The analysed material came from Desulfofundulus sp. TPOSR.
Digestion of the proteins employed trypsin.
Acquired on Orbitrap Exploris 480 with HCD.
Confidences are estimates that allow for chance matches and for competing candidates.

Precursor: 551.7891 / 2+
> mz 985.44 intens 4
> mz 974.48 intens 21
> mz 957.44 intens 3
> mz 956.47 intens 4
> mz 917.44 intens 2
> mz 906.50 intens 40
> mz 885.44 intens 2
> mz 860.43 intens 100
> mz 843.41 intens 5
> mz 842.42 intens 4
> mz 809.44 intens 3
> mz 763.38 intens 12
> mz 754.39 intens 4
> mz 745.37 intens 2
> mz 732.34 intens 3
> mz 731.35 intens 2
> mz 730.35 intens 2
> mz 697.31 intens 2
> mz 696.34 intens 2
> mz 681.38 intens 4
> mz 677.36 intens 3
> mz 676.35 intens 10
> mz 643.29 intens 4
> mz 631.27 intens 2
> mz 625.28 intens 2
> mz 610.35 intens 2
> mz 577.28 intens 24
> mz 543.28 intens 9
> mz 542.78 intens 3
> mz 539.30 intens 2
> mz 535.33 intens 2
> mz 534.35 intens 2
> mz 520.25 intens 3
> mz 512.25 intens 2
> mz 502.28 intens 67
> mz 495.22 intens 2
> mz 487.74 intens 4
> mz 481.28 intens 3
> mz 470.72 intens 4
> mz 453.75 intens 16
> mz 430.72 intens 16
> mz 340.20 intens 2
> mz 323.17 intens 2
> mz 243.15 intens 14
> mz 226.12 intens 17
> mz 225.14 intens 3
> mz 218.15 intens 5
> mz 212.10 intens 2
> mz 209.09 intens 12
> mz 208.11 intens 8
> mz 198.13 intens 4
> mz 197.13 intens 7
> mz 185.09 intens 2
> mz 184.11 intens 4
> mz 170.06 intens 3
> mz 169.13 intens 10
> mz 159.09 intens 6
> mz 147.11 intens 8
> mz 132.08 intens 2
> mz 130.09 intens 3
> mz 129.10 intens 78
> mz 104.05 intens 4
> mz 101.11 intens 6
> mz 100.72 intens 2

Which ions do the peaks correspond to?
- y(1) +K, 147.11
- y(2) +A, 218.15
- y(5) +GNM, 520.25
- y(6) +G, 577.28
- y(7) +V, 676.35
- y(8) +S, 763.38
- y(9) +P, 860.43
- y(9) 2+, 430.72
- y(10) +N, 974.48
- y(10) 2+, 487.74
- b(2) +KN, 243.15
- b(3) +P, 340.20
- b(8), 754.39
- b(10) +MA, 956.47
- y(1)-H2O, 129.10
- y(1)-NH3, 130.09
- y(8)-H2O, 745.37
- y(9)-H2O, 842.42
- y(9)-NH3, 843.41
- y(10)-NH3, 957.44
- b(2)-H2O, 225.14
- b(2)-NH3, 226.12
- b(3)-NH3, 323.17
- a(1), 101.11
- p-H2O 2+, 542.78
- p-NH3 2+, 543.28
- int NP-CO, 184.11
- int PS, 185.09
- int NP, 212.10
- int PSVGGN, 512.25
- imm. M, 104.05

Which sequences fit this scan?
KNPSVGGNMAK (prob. 99%)

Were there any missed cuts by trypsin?
It contains 1, located after K1.

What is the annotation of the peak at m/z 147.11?
That peak, m/z 147.11, is y(1): the last residue (K), charge 1+.